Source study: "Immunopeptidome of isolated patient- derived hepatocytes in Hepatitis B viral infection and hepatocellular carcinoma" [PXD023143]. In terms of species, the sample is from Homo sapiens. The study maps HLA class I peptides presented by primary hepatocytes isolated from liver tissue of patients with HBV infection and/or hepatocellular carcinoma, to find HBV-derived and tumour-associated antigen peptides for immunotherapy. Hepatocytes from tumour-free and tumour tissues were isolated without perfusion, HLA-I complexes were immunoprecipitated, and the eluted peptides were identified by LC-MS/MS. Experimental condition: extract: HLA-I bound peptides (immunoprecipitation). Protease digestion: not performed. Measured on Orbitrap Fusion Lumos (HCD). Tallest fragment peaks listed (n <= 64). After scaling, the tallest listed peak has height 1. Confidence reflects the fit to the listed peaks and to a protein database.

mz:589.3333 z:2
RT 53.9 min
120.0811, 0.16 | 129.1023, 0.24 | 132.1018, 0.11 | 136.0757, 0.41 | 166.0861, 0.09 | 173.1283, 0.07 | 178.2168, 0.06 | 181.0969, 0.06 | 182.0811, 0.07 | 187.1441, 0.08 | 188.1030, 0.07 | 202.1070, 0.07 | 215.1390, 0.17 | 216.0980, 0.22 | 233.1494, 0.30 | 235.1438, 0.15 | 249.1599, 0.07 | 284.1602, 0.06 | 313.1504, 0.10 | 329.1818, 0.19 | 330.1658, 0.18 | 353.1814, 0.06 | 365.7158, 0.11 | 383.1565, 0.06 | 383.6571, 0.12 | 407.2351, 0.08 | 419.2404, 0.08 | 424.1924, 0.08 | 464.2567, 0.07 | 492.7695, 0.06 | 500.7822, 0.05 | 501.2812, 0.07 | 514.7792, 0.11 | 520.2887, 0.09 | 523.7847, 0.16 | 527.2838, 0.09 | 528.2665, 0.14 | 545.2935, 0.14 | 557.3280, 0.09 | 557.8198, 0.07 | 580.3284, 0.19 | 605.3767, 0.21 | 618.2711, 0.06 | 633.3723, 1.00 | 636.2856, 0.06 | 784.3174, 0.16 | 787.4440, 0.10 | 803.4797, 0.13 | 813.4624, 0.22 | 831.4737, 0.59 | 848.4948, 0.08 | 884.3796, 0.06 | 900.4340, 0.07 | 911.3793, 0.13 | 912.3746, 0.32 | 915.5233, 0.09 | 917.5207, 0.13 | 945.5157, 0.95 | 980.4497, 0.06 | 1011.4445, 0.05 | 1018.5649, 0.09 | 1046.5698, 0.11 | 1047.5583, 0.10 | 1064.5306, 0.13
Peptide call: YVRTLPTNTL
Probability correct: 99%
Chemical formula: C53H88N14O16; Calculated mass: 1176.6503 Da; Precursor error: +1.5 ppm; Matched intensity: 68%; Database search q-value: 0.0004; From protein: Long-chain-fatty-acid--CoA ligase 1 (ACSL1, P33121); Protein's organism: Homo sapiens; Observed mass: 1176.652 Da; Stretches of unproven order: Y1-V2
Peak labels:
mz,ion
132.1018,y1
136.0757,imm. Y
188.1030,internal TN-CO
215.1390,y2-H2O
216.0980,internal TN
233.1494,y2
235.1438,a2
313.1504,internal PTN
329.1818,y3-H2O
330.1658,y3-NH3
365.7158,b6²⁺
407.2351,b7-H2O²⁺
419.2404,b3
464.2567,b8-H2O²⁺
514.7792,b9-H2O²⁺
520.2887,b4
523.7847,b9²⁺
527.2838,y5-H2O
528.2665,y5-NH3
545.2935,y5
580.3284,parent-H2O²⁺
605.3767,a5
633.3723,b5
803.4797,a7
813.4624,b7-H2O
831.4737,b7
915.5233,y8
917.5207,a8
945.5157,b8
1018.5649,a9
1046.5698,b9